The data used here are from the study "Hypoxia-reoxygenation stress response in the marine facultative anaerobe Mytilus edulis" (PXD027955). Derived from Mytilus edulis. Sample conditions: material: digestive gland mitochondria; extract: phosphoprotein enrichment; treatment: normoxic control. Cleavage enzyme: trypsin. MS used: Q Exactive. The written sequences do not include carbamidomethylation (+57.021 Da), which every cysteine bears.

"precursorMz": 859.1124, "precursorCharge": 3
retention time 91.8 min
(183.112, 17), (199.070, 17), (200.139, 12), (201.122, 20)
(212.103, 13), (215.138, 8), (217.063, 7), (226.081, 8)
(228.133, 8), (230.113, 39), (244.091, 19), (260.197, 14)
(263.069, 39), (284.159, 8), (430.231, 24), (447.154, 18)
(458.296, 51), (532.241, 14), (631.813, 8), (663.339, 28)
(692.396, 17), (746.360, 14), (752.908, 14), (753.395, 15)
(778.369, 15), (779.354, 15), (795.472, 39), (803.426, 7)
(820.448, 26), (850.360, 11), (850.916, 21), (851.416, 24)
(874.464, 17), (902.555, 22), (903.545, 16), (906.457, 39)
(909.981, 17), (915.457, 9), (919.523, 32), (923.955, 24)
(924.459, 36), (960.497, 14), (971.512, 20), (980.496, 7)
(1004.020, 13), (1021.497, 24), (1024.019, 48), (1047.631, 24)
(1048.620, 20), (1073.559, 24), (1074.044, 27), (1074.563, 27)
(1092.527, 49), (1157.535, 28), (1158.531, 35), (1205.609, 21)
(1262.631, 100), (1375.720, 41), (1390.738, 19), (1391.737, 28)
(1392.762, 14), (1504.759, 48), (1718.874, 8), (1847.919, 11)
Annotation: 663.339 (y6), 778.369 (y7), 906.457 (y8), 1021.497 (y9), 1092.527 (y10), 1205.609 (y11), 1262.631 (y12), 631.813 (y12^2), 1375.720 (y13), 1504.759 (y14), 923.955 (y17^2), 980.496 (y18^2), 1024.019 (y19^2), 1073.559 (y20^2), 201.122 (b2), 430.231 (b4), 850.916 (y16-NH3^2), 915.457 (y17-NH3^2), 971.512 (y18-H2O^2), 183.112 (b2-H2O), 284.159 (b3-H2O), 200.139 (internal-QV-CO), 212.103 (internal-TQ-H2O), 226.081 (internal-EN-H2O), 228.133 (internal-QV), 230.113 (internal-TQ), 244.091 (internal-EN), 851.416 (y16-NH3^2 iso1), 924.459 (y17^2 iso1)
Peptide call: VTTQVSIENVEIGIADKDQTTASR [99%]
Formula: C107H183N31O42
Theoretical neutral mass: 2574.3137 Da
Error: +0.7 ppm
Matched intensity: 52%
Bonds covered: 14 of 23
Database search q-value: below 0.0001
Species: Mytilus edulis
Order not shown by the fragments: V1-T2, T3-Q4, E8-V10, Q19-R24